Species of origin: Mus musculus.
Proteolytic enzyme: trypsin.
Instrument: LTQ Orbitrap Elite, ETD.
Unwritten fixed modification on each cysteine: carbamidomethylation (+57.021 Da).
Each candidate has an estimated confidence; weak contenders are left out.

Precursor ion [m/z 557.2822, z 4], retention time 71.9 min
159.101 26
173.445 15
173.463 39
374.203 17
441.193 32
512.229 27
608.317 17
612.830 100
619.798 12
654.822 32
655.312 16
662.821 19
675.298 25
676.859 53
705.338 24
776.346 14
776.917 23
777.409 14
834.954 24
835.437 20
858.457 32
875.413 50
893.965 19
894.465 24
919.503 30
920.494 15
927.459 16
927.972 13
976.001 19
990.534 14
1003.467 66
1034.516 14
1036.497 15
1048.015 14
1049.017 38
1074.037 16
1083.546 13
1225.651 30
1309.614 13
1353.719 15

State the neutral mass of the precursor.
First m/z − 1.00728, then × 4: 2225.100 Da.

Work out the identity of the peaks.
z3 +YM(+15.99)K (441.193); z4 +A (512.229); z5 +Y (675.298); z6 +T (776.346); z7 +V (875.413); z8 +Q (1003.467); z11 2+ +AHP (654.822); z12 2+ +T (705.338); z16 2+ (927.459); c3 +QLD (374.203); c5 +HP (608.317); c8 +LPT (919.503); c9 +A (990.534); c11 2+ +HP (612.830); c12 2+ +Q (676.859); c14 2+ +VT (776.917); c15 2+ +Y (858.457); c16 2+ +A (893.965); c18 2+ +YM(+15.99) (1049.017); c16 2+ isotope (894.465)

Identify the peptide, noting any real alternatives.
QLDHPLPTAHPQVTYAYM(+15.99)K (prob. 0.99)

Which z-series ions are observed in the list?
z3, z4, z5, z6, z7, z8, z11, z12 and z16.

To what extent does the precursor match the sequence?
Computed m/z 557.2808, giving +2.6 ppm error.

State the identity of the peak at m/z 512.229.
The signal at m/z 512.229 corresponds to z4, namely the last 4 residues (AYMK), charge 1+.